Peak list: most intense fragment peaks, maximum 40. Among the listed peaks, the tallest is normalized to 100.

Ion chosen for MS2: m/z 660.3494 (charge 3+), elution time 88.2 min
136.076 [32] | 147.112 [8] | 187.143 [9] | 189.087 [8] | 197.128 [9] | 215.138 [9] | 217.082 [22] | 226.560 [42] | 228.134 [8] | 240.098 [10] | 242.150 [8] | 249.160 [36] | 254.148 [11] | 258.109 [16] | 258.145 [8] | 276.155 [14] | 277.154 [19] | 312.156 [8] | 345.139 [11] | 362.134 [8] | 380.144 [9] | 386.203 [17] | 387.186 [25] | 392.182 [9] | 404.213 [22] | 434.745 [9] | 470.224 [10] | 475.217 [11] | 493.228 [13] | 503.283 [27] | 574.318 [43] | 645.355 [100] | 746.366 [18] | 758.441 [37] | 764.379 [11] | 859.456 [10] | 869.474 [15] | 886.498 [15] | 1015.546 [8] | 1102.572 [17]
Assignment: IYDTLGTLSEQIAAVQEK (99%)
Modifications: none; Molecular formula: C87H143N21O31; Error: +0.2 ppm; Matched intensity: 90%; Bonds covered: 14 of 17; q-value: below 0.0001; Source protein: Uncharacterized protein (Ferpe_1916, H9UEM2); Order not fixed by the main ion series: I1-Y2, L5-T7
Fragment ions:
136.076 [32] imm(Y) | 147.112 [8] y1 | 187.143 [9] int(TL-28) | 189.087 [8] int(DT-28) | 197.128 [9] int(TL-18) | 215.138 [9] int(TL) | 217.082 [22] int(DT) | 226.560 [42] ? | 228.134 [8] int(VQ) | 240.098 [10] int(EQ-18) | 242.150 [8] int(QI) | 249.160 [36] a2 | 254.148 [11] ? | 258.109 [16] int(EQ) | 258.145 [8] y2-18 | 276.155 [14] y2 | 277.154 [19] b2 | 312.156 [8] ? | 345.139 [11] int(SEQ) | 362.134 [8] int(YDT-18) | 380.144 [9] int(YDT) | 386.203 [17] y3-18 | 387.186 [25] y3-17 | 392.182 [9] b3 | 404.213 [22] y3 | 434.745 [9] y8-18^2 | 470.224 [10] ? | 475.217 [11] b4-18 | 493.228 [13] b4 | 503.283 [27] y4 | 574.318 [43] y5 | 645.355 [100] y6 | 746.366 [18] b7-18 | 758.441 [37] y7 | 764.379 [11] b7 | 859.456 [10] b8-18 | 869.474 [15] y8-17 | 886.498 [15] y8 | 1015.546 [8] y9 | 1102.572 [17] y10

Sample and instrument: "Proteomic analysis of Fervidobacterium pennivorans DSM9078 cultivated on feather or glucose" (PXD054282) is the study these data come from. Organism(s): Fervidobacterium pennivorans DSM 9078. The sample: strain: DSM 9078; genome: CP003260. The protease here was trypsin. For these measurements the instrument was Orbitrap Exploris 480.